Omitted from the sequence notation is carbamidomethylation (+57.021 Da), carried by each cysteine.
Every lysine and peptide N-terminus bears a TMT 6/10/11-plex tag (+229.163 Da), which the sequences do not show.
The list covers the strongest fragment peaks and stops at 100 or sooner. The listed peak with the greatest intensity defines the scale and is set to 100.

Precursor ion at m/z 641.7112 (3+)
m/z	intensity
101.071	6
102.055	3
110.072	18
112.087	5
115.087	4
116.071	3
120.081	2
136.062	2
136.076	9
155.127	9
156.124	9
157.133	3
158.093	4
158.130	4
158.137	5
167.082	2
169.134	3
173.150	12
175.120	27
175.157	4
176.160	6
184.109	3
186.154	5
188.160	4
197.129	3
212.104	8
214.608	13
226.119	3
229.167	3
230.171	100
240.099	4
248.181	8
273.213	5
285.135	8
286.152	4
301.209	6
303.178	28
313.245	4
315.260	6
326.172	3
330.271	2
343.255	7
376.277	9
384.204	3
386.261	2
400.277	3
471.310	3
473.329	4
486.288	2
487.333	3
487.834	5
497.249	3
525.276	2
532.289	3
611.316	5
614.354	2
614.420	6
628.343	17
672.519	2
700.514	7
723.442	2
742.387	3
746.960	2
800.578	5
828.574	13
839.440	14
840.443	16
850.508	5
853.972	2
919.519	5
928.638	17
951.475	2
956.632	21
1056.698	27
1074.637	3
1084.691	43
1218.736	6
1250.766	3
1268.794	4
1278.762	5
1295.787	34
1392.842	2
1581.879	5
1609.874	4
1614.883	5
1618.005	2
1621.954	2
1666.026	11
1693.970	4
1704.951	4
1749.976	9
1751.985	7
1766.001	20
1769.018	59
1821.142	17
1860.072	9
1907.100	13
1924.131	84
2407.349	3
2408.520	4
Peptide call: IKQQQPNPVEQR
P(correct): 0.99
Molecular formula: C78[13C]8H145N23[15N]2O24
Calculated monoisotopic mass: 1922.1103 Da
Precursor error: +0.7 ppm
Share of listed intensity explained: 43%
Protein match: Myotubularin (MTM1, Q13496)
Taxon: Homo sapiens
Peaks accounted for: immonium Q at 101.071 | immonium E at 102.055 | immonium R-NH3 at 112.087 | y1-NH3 at 158.093 | y1 at 175.120 | tag ion at 230.171 | y2-NH3 at 286.152 | y2 at 303.178 | a1 at 315.260 | internal PVE at 326.172 | b1 at 343.255 | y5-NH3 at 611.316 | y5 at 628.343 | a2 at 672.519 | b2 at 700.514 | y6 at 742.387 | a3 at 800.578 | b3 at 828.574 | y7 at 839.440 | a4 at 928.638 | b4 at 956.632 | a5 at 1056.698 | b5 at 1084.691 | b7-NH3 at 1278.762 | b7 at 1295.787 | b8 at 1392.842

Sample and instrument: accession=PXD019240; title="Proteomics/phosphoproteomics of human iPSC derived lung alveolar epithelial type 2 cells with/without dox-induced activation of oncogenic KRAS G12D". The sample comes from Homo sapiens. The sample: strain: iPSC line with NKX2-1 GFP and SFTPC tdTomato reporters; material: iPSC-derived alveolar epithelial type 2 cells; genotype: doxycycline-inducible KRAS G12D in AAVS1; extract: whole proteome; tmt mix: doxycycline vs vehicle. The proteins underwent trypsin digestion. Measured on Q Exactive HF-X. The peak lists were processed by MaxQuant, which moves fragments of known charge to their 1+ m/z.